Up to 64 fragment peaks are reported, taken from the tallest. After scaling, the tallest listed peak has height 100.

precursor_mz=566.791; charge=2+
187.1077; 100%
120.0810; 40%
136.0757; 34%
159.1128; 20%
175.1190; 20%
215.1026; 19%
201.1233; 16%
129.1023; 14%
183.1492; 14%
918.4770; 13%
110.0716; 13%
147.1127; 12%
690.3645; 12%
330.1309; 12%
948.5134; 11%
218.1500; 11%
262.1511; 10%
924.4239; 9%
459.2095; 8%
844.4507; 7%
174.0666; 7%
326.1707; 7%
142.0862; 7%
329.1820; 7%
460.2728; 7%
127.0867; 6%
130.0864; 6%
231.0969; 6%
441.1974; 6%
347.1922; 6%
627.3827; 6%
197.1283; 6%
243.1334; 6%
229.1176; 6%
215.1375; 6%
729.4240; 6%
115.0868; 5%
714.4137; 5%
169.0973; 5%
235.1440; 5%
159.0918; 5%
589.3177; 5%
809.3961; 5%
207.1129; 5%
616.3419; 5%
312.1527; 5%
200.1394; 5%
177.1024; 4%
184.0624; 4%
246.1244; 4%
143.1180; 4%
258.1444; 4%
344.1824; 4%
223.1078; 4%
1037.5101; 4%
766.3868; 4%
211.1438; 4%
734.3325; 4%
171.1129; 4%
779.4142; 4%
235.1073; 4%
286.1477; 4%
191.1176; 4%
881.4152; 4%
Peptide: DVDLTELEAK, 99%
Mods: none | Chemical formula: C48H81N11O20 | Explained intensity: 43% | Bond coverage: 8 of 9 | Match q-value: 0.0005 | Protein match: Serine/threonine-protein kinase RIO1 (LOC118272686, A0A2H1WG08) | Residues: 262-271 | Measured neutral mass: 1131.567 Da
Identified fragments: 129.1023: y1-H2O, 130.0864: y1-NH3, 147.1127: y1, 187.1077: a2, 200.1394: y2-H2O, 201.1233: y2-NH3, 215.1026: b2, 218.1500: y2, 326.1707: int. LTE-H2O, 329.1820: y3-H2O, 330.1309: b3, 344.1824: int. LTE, 347.1922: y3, 459.2095: int. DLTE, 460.2728: y4, 589.3177: y5, 690.3645: y6, 918.4770: y8

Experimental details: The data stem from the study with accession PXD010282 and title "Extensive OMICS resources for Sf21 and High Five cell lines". Species in the dataset: Spodoptera frugiperda and Trichoplusia ni. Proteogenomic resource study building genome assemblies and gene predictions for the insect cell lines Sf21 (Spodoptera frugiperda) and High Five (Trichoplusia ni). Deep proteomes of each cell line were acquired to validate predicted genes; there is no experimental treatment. Sample conditions: strain: Sf21; material: cells; extract: tryptic peptides, high pH reversed-phase prefractionated; method: MaxQuant Andromeda peak list, HCD FTMS. Protein cleavage by trypsin. Charge deconvolution was applied to those fragments whose charge was readable.